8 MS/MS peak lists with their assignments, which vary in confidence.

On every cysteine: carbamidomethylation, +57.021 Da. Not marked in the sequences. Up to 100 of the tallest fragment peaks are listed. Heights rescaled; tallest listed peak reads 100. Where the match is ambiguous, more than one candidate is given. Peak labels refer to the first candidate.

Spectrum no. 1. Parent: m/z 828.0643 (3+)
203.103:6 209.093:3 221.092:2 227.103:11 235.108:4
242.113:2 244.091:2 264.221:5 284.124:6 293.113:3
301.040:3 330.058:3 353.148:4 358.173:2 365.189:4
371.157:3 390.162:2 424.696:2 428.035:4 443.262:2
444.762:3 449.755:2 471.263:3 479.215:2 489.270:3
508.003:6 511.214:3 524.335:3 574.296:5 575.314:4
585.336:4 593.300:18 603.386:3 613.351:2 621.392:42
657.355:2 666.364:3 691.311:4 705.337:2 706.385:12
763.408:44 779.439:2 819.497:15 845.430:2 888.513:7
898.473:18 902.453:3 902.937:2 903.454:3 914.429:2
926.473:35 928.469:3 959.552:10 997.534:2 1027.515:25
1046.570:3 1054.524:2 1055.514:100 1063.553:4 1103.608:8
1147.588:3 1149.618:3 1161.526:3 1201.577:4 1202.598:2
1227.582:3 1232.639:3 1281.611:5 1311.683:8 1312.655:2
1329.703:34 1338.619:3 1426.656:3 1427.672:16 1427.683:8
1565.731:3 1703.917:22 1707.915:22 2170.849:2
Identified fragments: 209.093 [internal EP-H2O], 221.092 [internal GY], 227.103 [internal EP], 264.221 [y2], 284.124 [internal PEG], 293.113 [internal YE], 365.189 [b3], 371.157 [internal PEGS], 444.762 [y8-H3PO4²⁺], 471.263 [internal PPYL], 524.335 [y4], 593.300 [b5], 621.392 [y5], 705.337 [y13-H2O²⁺], 706.385 [b6], 763.408 [b7], 819.497 [y7], 888.513 [y8-H3PO4], 898.473 [a8], 926.473 [b8], 959.552 [y9-H3PO4], 1027.515 [a9], 1046.570 [y10-H3PO4], 1055.514 [b9], 1103.608 [y11-H3PO4], 1201.577 [y11], 1232.639 [y12-H3PO4], 1281.611 [b11], 1329.703 [y13-H3PO4], 1338.619 [b12], 1427.672 [y13], 1565.731 [b15-H3PO4]
Match: R[Label:13C(6)]SDLDLGYEPEGSAS[Phospho]PTPPYLK[Label:2H(4)]
Probability correct: 0.98
Theoretical neutral mass: 2481.1710 Da
Precursor mass error: +0.0 ppm
Matched intensity: 70%
Cleavages seen: 12 of 21
Source protein: Axin-1 (AXIN1, O15169)

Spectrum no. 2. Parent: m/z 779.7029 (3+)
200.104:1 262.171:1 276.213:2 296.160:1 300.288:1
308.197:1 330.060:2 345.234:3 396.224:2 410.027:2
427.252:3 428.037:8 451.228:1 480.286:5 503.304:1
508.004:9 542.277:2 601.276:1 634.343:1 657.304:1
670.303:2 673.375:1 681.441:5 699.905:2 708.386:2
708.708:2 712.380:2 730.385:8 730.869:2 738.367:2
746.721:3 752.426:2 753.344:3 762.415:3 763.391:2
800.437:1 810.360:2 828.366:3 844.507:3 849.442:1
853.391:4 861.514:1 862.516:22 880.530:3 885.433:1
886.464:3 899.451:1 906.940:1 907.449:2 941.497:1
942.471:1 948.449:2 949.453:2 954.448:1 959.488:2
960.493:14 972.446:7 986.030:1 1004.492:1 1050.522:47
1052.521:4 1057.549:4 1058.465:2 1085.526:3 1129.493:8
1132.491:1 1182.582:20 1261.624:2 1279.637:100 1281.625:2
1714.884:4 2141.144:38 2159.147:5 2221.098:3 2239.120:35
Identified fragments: 262.171 [y2-H2O], 276.213 [b2], 308.197 [internal PPL], 345.234 [b3-H3PO4], 427.252 [y3], 503.304 [b5-H3PO4], 542.277 [y4], 601.276 [b5], 634.343 [b12-H3PO4²⁺], 657.304 [y5], 670.303 [b6-H3PO4], 828.366 [b8-H3PO4], 906.940 [b17-H3PO4²⁺], 907.449 [b17-H3PO4²⁺ isotope], 960.493 [b9-H3PO4], 972.446 [y8], 1057.549 [b10-H3PO4], 1058.465 [b9], 1085.526 [y9], 1182.582 [y10], 1261.624 [y11-H2O], 1279.637 [y11]
Match: R[Label:13C(6)]LS[Phospho]SAS[Phospho]TGK[Label:2H(4)]PPLSVEDDFEK[Label:2H(4)]
Probability correct: 0.60
Alternative assignments: R[Label:13C(6)]LSS[Phospho]AS[Phospho]TGK[Label:2H(4)]PPLSVEDDFEK[Label:2H(4)] 0.20; R[Label:13C(6)]LS[Phospho]SAST[Phospho]GK[Label:2H(4)]PPLSVEDDFEK[Label:2H(4)] 0.10

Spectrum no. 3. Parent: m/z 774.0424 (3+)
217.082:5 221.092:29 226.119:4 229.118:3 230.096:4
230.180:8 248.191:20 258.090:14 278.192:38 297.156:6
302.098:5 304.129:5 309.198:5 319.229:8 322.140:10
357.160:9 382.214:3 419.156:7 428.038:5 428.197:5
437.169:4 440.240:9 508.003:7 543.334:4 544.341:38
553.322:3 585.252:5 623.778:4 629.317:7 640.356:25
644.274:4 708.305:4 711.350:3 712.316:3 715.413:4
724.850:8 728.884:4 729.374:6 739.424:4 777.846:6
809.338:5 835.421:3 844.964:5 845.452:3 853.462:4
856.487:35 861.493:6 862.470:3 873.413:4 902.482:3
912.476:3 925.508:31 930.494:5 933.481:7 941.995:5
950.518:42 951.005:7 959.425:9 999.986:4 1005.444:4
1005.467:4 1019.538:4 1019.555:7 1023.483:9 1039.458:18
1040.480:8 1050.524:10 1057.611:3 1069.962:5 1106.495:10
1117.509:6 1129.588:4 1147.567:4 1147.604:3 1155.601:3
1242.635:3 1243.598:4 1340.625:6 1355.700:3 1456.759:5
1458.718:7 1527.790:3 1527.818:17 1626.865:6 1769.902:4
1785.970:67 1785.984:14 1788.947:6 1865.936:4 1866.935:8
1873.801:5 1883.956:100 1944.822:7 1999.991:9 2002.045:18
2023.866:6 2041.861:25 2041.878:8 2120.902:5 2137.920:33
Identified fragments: 217.082 [internal TD], 221.092 [b2], 226.119 [internal QP], 230.096 [internal PC-CO], 230.180 [y2-H2O], 248.191 [y2], 258.090 [internal PC], 297.156 [internal PQA], 304.129 [b3-H2O], 319.229 [y3], 322.140 [b3], 357.160 [internal PCV], 419.156 [b4-H2O], 428.197 [internal PCVA], 437.169 [b4], 544.341 [y5], 715.413 [y14-H3PO4²⁺], 728.884 [y13²⁺], 844.964 [y16-H3PO4²⁺], 856.487 [y8], 925.508 [y9-H3PO4], 933.481 [y17-H2O²⁺], 951.005 [y18-H3PO4²⁺], 999.986 [y18²⁺], 1005.467 [y9-H2O], 1023.483 [y9], 1050.524 [y19²⁺], 1057.611 [y10-H3PO4], 1155.601 [y10], 1355.700 [y12], 1456.759 [y13], 1527.790 [y14], 1626.865 [y15], 1769.902 [y16-NH3], 1785.970 [y17-H3PO4], 1865.936 [y17-H2O], 1866.935 [y17-NH3], 1873.801 [b17], 1883.956 [y17], 2002.045 [y19-H3PO4]
Match: GYTDPCVATSLK[Label:2H(4)]S[Phospho]PSQPQAPK[Label:2H(4)]
Probability correct: 0.95
Theoretical neutral mass: 2319.1058 Da
Precursor mass error: -0.2 ppm
Matched intensity: 52%
Cleavages seen: 14 of 20
Source protein: Hematopoietic SH2 domain-containing protein (HSH2D, Q96JZ2)

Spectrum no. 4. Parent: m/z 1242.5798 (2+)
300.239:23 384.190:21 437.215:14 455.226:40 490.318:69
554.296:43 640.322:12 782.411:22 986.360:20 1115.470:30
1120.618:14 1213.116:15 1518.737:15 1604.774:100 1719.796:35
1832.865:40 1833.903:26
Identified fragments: 384.190 [b5-H3PO4], 455.226 [b6-H3PO4], 490.318 [y4], 554.296 [b7-H3PO4], 782.411 [b9-H3PO4], 1120.618 [y9], 1604.774 [y13], 1719.796 [y14], 1832.865 [y15]
Match: TAAAS[Phospho]AVLDPEEEWEAMLPELK[Label:2H(4)]
Probability correct: 0.50
Alternative assignments: T[Phospho]AAASAVLDPEEEWEAMLPELK[Label:2H(4)] 0.40
Source protein: Condensin complex subunit 1 (NCAPD2, Q15021)

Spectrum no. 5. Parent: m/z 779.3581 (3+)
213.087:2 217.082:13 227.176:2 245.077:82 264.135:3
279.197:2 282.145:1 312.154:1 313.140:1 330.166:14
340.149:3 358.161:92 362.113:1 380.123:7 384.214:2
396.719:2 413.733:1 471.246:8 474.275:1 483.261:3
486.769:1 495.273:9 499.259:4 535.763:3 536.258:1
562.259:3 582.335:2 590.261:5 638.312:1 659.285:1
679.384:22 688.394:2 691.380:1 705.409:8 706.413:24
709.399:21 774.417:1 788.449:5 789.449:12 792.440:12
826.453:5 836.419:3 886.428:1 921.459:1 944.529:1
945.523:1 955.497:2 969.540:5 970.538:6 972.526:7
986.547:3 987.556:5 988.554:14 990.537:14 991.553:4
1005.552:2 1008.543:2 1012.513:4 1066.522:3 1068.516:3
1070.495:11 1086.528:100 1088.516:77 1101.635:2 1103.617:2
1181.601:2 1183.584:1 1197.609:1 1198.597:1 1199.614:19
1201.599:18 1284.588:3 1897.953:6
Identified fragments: 413.733 [y7²⁺], 483.261 [y4], 582.335 [y5], 679.384 [y6], 826.453 [y7], 955.497 [y8], 1012.513 [y9], 1897.953 [y17-H3PO4]
Match: GAPDPR[Label:13C(6)]VDDDS[Phospho]LGEFPVTNSR[Label:13C(6)]
Probability correct: 0.90
Theoretical neutral mass: 2335.0520 Da
Precursor mass error: +0.2 ppm
Matched intensity: 6%
Cleavages seen: 6 of 20
Source protein: Zinc finger protein ubi-d4 (DPF2, Q92785)

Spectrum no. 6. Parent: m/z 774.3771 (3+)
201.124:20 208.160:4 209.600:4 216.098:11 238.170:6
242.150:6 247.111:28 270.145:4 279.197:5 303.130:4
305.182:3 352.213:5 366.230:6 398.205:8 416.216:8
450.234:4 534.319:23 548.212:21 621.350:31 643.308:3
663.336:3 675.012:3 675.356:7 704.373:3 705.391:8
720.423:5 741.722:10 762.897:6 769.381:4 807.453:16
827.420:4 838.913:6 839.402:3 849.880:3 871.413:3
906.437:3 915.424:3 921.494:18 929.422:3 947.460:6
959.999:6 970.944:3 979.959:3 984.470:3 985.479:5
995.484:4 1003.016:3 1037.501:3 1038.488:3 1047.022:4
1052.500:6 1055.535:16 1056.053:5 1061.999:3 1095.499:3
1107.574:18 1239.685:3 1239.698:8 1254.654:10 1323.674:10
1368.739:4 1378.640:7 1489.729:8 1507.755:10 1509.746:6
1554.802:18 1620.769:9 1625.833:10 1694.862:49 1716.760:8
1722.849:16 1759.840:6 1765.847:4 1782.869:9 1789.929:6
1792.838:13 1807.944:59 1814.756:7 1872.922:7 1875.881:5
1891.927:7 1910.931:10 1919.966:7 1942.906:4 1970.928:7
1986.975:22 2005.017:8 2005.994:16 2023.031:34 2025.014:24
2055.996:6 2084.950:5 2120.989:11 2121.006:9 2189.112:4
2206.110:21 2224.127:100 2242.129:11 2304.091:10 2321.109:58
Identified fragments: 201.124 [b2], 208.160 [y2], 216.098 [internal SAG], 270.145 [b3-H2O], 279.197 [y3], 303.130 [internal SSQ], 366.230 [y4], 398.205 [b4-H2O], 416.216 [b4], 534.319 [y6], 621.350 [y7], 720.423 [y8], 741.722 [precursor-H3PO4³⁺], 807.453 [y9], 921.494 [y10], 984.470 [b10-H3PO4], 1052.500 [y20-NH3²⁺], 1055.535 [y21-H3PO4²⁺], 1107.574 [y11], 1239.698 [y12], 1368.739 [y13], 1554.802 [y15], 1625.833 [y16], 1694.862 [y17-H3PO4], 1792.838 [y17], 1807.944 [y18-H3PO4], 2023.031 [y20-H3PO4], 2121.006 [y20]
Match: LSSQIS[Phospho]AGEEK[Label:2H(4)]WNSVSPASAGK[Label:2H(4)]
Probability correct: 0.90
Alternative assignments: LSS[Phospho]QISAGEEK[Label:2H(4)]WNSVSPASAGK[Label:2H(4)] 0.10
Theoretical neutral mass: 2320.1188 Da
Precursor mass error: -4.0 ppm
Matched intensity: 39%
Cleavages seen: 16 of 21
Source protein: Protein LYRIC (MTDH, Q86UE4)

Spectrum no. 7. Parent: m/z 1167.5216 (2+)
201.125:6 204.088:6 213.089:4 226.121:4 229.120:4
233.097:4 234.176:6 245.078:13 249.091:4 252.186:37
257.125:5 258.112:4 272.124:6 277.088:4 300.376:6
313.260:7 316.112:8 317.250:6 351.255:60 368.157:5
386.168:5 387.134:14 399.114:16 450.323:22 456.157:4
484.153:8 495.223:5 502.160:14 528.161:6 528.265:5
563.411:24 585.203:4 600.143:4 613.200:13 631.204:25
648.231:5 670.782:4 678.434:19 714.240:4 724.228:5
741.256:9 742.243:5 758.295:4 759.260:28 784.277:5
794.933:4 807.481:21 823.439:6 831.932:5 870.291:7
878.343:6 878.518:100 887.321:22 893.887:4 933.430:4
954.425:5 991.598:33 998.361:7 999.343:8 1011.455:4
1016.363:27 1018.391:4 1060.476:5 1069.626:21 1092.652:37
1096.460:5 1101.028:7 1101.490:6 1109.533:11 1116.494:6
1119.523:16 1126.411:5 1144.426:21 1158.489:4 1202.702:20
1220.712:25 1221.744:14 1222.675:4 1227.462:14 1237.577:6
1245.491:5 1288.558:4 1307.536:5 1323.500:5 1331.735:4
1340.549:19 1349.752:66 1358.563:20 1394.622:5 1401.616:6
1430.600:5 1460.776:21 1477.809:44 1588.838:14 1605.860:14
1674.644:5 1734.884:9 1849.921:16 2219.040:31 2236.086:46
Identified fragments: 201.125 [internal VT], 229.120 [internal DL], 234.176 [y2-H2O], 245.078 [internal ED], 252.186 [y2], 257.125 [internal QQ], 316.112 [internal AED], 351.255 [y3], 368.157 [internal EQQ-H2O], 386.168 [internal EQQ], 387.134 [b4-H3PO4], 450.323 [y4], 502.160 [b5-H3PO4], 563.411 [y5], 600.143 [b5], 631.204 [b6-H3PO4], 678.434 [y6], 759.260 [b7-H3PO4], 794.933 [y14-NH3²⁺], 807.481 [y7], 878.518 [y8], 887.321 [b8-H3PO4], 991.598 [y9], 1016.363 [b9-H3PO4], 1092.652 [y10], 1144.426 [b10-H3PO4], 1202.702 [y11-H2O], 1220.712 [y11], 1245.491 [b11-H3PO4], 1331.735 [y12-H2O], 1349.752 [y12], 1358.563 [b12-H3PO4], 1460.776 [y13-NH3], 1477.809 [y13], 1588.838 [y14-NH3], 1605.860 [y14], 1734.884 [y15], 1849.921 [y16]
Match: MS[Phospho]GEDEQQEQTIAEDLVVTK[Label:2H(4)]
Probability correct: 0.99
Theoretical neutral mass: 2333.0284 Da
Precursor mass error: +0.1 ppm
Matched intensity: 63%
Cleavages seen: 15 of 19
Source protein: Proliferation-associated protein 2G4 (PA2G4, Q9UQ80)

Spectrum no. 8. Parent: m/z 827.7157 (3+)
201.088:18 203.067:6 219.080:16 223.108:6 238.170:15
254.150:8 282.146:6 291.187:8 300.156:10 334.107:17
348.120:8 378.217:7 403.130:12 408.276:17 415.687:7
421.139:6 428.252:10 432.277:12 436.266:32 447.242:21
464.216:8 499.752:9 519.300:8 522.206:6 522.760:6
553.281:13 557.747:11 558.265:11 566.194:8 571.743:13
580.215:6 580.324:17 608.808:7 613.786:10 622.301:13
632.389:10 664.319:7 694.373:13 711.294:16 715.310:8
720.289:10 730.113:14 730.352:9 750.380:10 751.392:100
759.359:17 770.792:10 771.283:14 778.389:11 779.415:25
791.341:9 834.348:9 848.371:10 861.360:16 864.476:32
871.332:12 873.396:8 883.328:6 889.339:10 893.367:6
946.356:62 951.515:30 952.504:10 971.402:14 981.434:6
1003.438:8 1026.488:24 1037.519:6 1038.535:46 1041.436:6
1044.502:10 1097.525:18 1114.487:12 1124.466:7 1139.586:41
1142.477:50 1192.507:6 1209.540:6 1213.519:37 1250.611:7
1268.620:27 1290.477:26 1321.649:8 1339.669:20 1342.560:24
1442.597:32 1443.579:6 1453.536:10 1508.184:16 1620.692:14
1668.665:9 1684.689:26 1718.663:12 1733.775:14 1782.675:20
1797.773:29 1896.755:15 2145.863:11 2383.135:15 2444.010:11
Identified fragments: 201.088 [internal AE], 238.170 [y2], 254.150 [internal GPV], 282.146 [internal VAE-H2O], 291.187 [b2], 300.156 [internal VAE], 378.217 [b3], 408.276 [y4], 447.242 [b4-H3PO4], 522.206 [b9²⁺], 522.760 [b10-H3PO4²⁺], 558.265 [b11-H3PO4²⁺], 571.743 [b10²⁺], 580.324 [y6], 694.373 [y7], 711.294 [b6-H2O], 751.392 [y8], 848.371 [b8-H3PO4], 864.476 [y9], 871.332 [b7-H2O], 889.339 [b7], 946.356 [b8], 951.515 [y10], 971.402 [b19-NH3²⁺], 1038.535 [y11], 1044.502 [b10-H3PO4], 1114.487 [a10], 1124.466 [b10-H2O], 1139.586 [y12], 1142.477 [b10], 1213.519 [b11], 1250.611 [y13-H2O], 1268.620 [y13], 1321.649 [y14-H2O], 1339.669 [y14], 1342.560 [b12]
Match: R[Label:13C(6)]QSS[Phospho]PSCGPVAETSSIGNGDGISK[Label:2H(4)]
Probability correct: 0.95
Theoretical neutral mass: 2480.1248 Da
Precursor mass error: +0.2 ppm
Matched intensity: 49%
Cleavages seen: 16 of 23
Source protein: Mitogen-activated protein kinase kinase kinase kinase 5 (MAP4K5, Q9Y4K4)

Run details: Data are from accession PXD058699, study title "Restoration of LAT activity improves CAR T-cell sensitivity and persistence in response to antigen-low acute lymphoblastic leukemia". This sample is of Homo sapiens origin. Digestion enzyme: trypsin. Source instrument: Q Exactive HF-X. The software merged each recognised isotope cluster into one peak at charge 1.